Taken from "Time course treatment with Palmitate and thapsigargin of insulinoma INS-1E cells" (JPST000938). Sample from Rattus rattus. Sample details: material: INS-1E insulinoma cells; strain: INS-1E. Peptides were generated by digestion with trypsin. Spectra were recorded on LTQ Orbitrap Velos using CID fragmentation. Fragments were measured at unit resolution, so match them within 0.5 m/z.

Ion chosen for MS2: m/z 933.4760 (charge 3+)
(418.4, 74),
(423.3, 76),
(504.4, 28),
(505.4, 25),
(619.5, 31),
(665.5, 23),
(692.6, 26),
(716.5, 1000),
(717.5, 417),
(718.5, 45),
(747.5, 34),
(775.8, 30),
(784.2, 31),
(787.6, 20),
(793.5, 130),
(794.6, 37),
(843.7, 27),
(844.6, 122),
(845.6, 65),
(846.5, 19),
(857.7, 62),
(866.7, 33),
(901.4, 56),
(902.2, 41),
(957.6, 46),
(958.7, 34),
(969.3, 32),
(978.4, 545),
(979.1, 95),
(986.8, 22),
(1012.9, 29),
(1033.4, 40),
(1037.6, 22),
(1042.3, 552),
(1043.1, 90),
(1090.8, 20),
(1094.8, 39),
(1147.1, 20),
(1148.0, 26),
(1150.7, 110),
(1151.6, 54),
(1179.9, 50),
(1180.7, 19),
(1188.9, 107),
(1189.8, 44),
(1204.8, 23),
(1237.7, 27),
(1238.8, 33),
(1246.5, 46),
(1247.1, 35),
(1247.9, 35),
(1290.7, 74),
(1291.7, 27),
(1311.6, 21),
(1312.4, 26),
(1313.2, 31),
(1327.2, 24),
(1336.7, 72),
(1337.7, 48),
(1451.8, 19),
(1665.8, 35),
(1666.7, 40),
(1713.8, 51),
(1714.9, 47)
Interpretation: [iTRAQ8plex]-LSC[Carbamidomethyl]QPM[Oxidation]LSVDDFQLQPPVTFR (confidence 99%)
Molecular formula: C117[13C]7H196N31[15N]O37S2
Theoretical neutral mass: 2797.4086 Da
Intensity explained: 74%
Bond coverage: 15 of 20
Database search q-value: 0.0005
Precursor neutral mass: 2797.406 Da
Order not fixed by the main ion series: S2-C3, P5-M6, P17-V18, T19-R21
Labelled peaks:
(418.4, 74) "b1",
(423.3, 76) "y3",
(504.4, 28) "y4-18",
(505.4, 25) "n/a",
(619.5, 31) "y5",
(665.5, 23) "b3",
(692.6, 26) "n/a",
(716.5, 1000) "y6",
(717.5, 417) "y6+i",
(718.5, 45) "n/a",
(747.5, 34) "n/a",
(775.8, 30) "n/a",
(784.2, 31) "b11^2",
(787.6, 20) "n/a",
(793.5, 130) "b4",
(794.6, 37) "b4+i",
(843.7, 27) "n/a",
(844.6, 122) "y7",
(845.6, 65) "y7+i",
(846.5, 19) "n/a",
(857.7, 62) "b12^2",
(866.7, 33) "n/a",
(901.4, 56) "n/a",
(902.2, 41) "n/a",
(957.6, 46) "y8",
(958.7, 34) "y8+i",
(969.3, 32) "n/a",
(978.4, 545) "b14^2",
(979.1, 95) "n/a",
(986.8, 22) "n/a",
(1012.9, 29) "n/a",
(1033.4, 40) "n/a",
(1037.6, 22) "b6",
(1042.3, 552) "b15^2",
(1043.1, 90) "n/a",
(1090.8, 20) "n/a",
(1094.8, 39) "n/a",
(1147.1, 20) "n/a",
(1148.0, 26) "n/a",
(1150.7, 110) "b7",
(1151.6, 54) "b7+i",
(1179.9, 50) "n/a",
(1180.7, 19) "n/a",
(1188.9, 107) "b18^2",
(1189.8, 44) "n/a",
(1204.8, 23) "n/a",
(1237.7, 27) "b8",
(1238.8, 33) "n/a",
(1246.5, 46) "n/a",
(1247.1, 35) "n/a",
(1247.9, 35) "n/a",
(1290.7, 74) "n/a",
(1291.7, 27) "n/a",
(1311.6, 21) "n/a",
(1312.4, 26) "n/a",
(1313.2, 31) "n/a",
(1327.2, 24) "n/a",
(1336.7, 72) "b9",
(1337.7, 48) "b9+i",
(1451.8, 19) "b10",
(1665.8, 35) "n/a",
(1666.7, 40) "n/a",
(1713.8, 51) "b12",
(1714.9, 47) "b12+i"